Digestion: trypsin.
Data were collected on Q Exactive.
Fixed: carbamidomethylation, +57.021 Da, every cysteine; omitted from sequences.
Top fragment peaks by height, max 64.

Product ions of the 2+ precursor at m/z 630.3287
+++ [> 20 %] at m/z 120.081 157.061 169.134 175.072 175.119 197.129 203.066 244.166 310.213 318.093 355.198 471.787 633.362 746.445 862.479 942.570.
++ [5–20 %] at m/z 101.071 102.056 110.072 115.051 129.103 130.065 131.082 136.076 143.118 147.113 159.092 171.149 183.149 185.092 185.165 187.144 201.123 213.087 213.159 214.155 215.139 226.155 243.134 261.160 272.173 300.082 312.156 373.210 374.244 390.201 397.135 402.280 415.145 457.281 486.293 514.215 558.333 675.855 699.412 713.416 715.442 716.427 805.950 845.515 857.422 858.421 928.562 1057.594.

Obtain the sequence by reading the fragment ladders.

Neutral precursor mass: 1258.643 Da, from m/z 630.3287 at charge 2+.

y series, reading in from the C-terminus, initial value water plus a proton (19.018):
y1 147.113: +128.095 = K
y2 244.166: +97.053 = P
y3 373.210: +129.044 = E
y4 486.293: +113.083 = L/I
y5 633.362: +147.069 = F
y6 746.445: +113.083 = L/I
y7 845.515: +99.070 = V
y8 942.570: +97.055 = P
y9 1057.594: +115.024 = D
MH+ minus the last y ion: 202.06 = possibly D + S (order not shown)

b-ion ladder, read starting at the N-terminus, from a single proton (1.007):
b2 203.066: +202.059 = possibly A + M, or D + S (order not shown)
b3 318.093: +115.027 = D
b4 415.145: +97.052 = P
b5 514.215: +99.070 = V

Combined: [202.059 Da]DPVLFLEPK. These steps give only the mass of each gap. L is written for L/I.

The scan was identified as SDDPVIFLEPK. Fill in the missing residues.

202.059: SD, 202.059 by calculation
Calculated mass 1258.645 Da; observed 1258.643 Da.

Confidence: firm, 99%
Fragment annotation: 147.113 (y1), 244.166 (y2), 373.210 (y3), 486.293 (y4), 633.362 (y5), 746.445 (y6), 845.515 (y7), 942.570 (y8), 471.787 (y8++), 1057.594 (y9), 203.066 (b2), 318.093 (b3), 415.145 (b4), 514.215 (b5), 129.103 (y1-H2O), 226.155 (y2-H2O), 355.198 (y3-H2O), 300.082 (b3-H2O), 397.135 (b4-H2O), 175.072 (a2), 169.134 (int. PV-CO), 185.092 (int. DP-CO), 185.165 (int. VI-CO), 197.129 (int. PV), 213.087 (int. DP), 213.159 (int. VI), 215.139 (int. LE-CO), 243.134 (int. LE), 261.160 (int. IF), 310.213 (int. PVI), 312.156 (int. DPV), 374.244 (int. IFL), 390.201 (int. FLE), 457.281 (int. PVIF), 699.412 (int. PVIFLE), 102.056 (imm(E)), 120.081 (imm(F))